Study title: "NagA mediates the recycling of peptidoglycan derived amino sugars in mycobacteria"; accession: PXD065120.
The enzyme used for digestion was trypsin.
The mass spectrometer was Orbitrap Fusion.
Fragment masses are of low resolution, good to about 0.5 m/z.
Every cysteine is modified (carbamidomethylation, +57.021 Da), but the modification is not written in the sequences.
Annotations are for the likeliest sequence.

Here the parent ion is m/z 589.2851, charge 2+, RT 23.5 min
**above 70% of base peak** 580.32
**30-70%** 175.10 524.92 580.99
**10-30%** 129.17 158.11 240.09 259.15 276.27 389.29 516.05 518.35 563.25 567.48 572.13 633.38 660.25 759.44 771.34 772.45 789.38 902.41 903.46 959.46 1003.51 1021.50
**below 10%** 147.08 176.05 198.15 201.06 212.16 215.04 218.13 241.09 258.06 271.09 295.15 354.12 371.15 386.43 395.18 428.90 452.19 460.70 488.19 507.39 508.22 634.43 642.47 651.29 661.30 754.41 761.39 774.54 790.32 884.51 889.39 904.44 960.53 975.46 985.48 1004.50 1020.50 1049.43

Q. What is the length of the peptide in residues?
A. 9 residues in total.

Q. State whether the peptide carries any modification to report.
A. No.

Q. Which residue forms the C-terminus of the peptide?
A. Arginine, written R.

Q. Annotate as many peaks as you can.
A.
175.10 → y1 +R
276.27 → y2 +T
518.35 → y4 +EL
633.38 → y5 +D
524.92 → y8^2+ +QMR
258.06 → b2 +EQ
660.25 → b5 +MRD
902.41 → b7 +EL
1003.51 → b8 +T
158.11 → y1-NH3
259.15 → y2-NH3
772.45 → y6-NH3
903.46 → y7-NH3
516.05 → y8-H2O^2+
240.09 → b2-H2O
371.15 → b3-H2O
771.34 → b6-H2O
884.51 → b7-H2O
985.48 → b8-H2O
761.39 → a6
975.46 → a8
386.43 → y6-H2O^2+ or b6-H2O^2+
389.29 → y3 or b3
789.38 → b6 or y6
580.32 → prec-H2O^2+
634.43 → y5 iso1
661.30 → b5 iso1
904.44 → y7-NH3 iso1
1004.50 → b8 iso1

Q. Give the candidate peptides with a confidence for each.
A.
- EQMRDELTR (confidence 99%)

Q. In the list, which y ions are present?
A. y1, y2, y4, y5 and y8.

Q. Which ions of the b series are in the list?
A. b2, b5, b7 and b8.

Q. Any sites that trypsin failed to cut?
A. Yes; the enzyme missed 1, after R4.

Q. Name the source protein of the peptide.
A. Threonine--tRNA ligase (thrS, A0QWG2), residues 423 to 431.